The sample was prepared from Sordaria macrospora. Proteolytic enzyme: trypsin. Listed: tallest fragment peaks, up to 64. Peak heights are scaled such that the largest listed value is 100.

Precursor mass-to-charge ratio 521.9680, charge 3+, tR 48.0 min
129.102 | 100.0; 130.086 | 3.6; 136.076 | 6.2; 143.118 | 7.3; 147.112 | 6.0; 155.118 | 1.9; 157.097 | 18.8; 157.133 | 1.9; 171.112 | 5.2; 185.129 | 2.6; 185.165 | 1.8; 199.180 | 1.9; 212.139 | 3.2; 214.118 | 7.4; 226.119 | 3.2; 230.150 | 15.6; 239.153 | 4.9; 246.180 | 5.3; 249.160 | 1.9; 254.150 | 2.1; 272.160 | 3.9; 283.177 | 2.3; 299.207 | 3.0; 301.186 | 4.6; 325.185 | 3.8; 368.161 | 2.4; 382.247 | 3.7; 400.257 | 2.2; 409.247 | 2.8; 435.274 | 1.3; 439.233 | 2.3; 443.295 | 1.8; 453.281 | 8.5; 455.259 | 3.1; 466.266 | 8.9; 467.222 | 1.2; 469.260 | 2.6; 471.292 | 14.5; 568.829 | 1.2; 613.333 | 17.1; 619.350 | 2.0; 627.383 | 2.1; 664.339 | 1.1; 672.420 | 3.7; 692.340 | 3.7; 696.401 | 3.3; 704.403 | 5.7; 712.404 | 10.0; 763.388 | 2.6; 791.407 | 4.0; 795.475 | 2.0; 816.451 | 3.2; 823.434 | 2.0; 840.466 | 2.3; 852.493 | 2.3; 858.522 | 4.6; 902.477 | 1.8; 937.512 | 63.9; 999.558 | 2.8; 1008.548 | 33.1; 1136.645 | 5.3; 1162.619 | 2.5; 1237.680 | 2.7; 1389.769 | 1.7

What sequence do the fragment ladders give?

The precursor's neutral mass is 1562.882 Da, given m/z 521.9680 and charge 3+.

y ladder from the C-terminus, baseline water + proton = 19.018:
y1 147.112: +128.094 = K
y2 246.180: +99.068 = V
y3 409.247: +163.067 = Y
y4 466.266: +57.019 = G
y5 613.333: +147.067 = F
y6 712.404: +99.071 = V
y7 840.466: +128.062 = Q
y8 937.512: +97.046 = P
y9 1008.548: +71.036 = A
y10 1136.645: +128.097 = K
The gap from the last y ion to the whole peptide (MH+) is 427.24, which corresponds to residues left unassigned

From the N-terminus, the b series, with one proton (1.007) as its origin:
b(n) 157.097: +156.090 = possibly R, or G + V
b(n) 214.118: +57.021 = G
b(n) 627.383: +413.265 = residues left unassigned
b(n) 852.493: +225.110 = possibly P + Q

The complement of y 1136.645 lies 214.13 from b 214.118: possibly L/I + T

Reading, N- to C-terminus: [gap 156.090]G[gap 214.13]KAPQVFGYVK (unresolved stretches are given as masses).

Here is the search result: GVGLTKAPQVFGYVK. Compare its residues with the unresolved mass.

The gap of 156.090 is GV, calculated 156.090.
The gap of 214.13 is LT, calculated 214.132.
Its calculated mass is 1562.882 Da, and the precursor gives 1562.882.

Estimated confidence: very high
What each peak is:
m/z 129.102: a2
m/z 937.512: y8
m/z 1008.548: y9
m/z 157.097: b2
m/z 613.333: y5
m/z 230.150: int. TK
m/z 712.404: y6
m/z 466.266: y4
m/z 214.118: b3
m/z 143.118: int. GL-CO
m/z 136.076: imm(Y)
m/z 147.112: y1
m/z 704.403: y13++
m/z 246.180: y2
m/z 1136.645: y10
m/z 171.112: int. GL
m/z 301.186: int. TKA
m/z 272.160: int. GLT
m/z 325.185: int. PQV
m/z 692.340: int. PQVFGY
m/z 130.086: y1-NH3
m/z 212.139: int. TK-H2O
m/z 226.119: int. PQ
m/z 409.247: y3
m/z 469.260: y8++
m/z 368.161: int. FGY
m/z 283.177: int. TKA-H2O
m/z 852.493: b9
m/z 840.466: y7
m/z 400.257: int. GLTK
m/z 254.150: int. GLT-H2O
m/z 627.383: b7
m/z 619.350: y11++
m/z 823.434: y7-NH3
m/z 568.829: y10++